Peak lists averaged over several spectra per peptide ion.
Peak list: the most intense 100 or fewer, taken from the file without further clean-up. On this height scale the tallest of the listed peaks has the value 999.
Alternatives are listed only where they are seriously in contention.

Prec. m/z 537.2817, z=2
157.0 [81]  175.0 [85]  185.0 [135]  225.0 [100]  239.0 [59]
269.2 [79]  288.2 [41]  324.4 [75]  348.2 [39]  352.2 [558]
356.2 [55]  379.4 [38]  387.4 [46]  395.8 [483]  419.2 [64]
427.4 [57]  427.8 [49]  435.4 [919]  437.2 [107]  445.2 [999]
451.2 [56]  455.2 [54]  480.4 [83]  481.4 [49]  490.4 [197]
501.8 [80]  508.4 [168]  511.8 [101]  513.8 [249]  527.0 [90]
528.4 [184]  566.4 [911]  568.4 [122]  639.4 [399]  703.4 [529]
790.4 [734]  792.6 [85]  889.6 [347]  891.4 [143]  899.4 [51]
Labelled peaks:
y(1) +R 175.0
y(3) +PY 435.4
y(4) +M 566.4
y(5) +H 703.4
y(5)++ 352.2
y(6) +S 790.4
y(6)++ 395.8
y(7) +V 889.6
y(7)++ 445.2
y(8)++ +I 501.8
b(2) +AI 185.0
b(5) +VSH 508.4
b(6) +M 639.4
b(8) +PY 899.4
b(5)-H2O 490.4
a(5) 480.4
a(2) or y(1)-H2O 157.0
p-H2O++ 528.4
Proposed peptides:
1. AIVSHMPYR: 99%
Mods: none; Matched intensity: 80%

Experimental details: In terms of species, the sample is from Danio rerio. The experiment used CID for fragmentation. Fragments were measured at unit resolution, so match them within 0.5 m/z.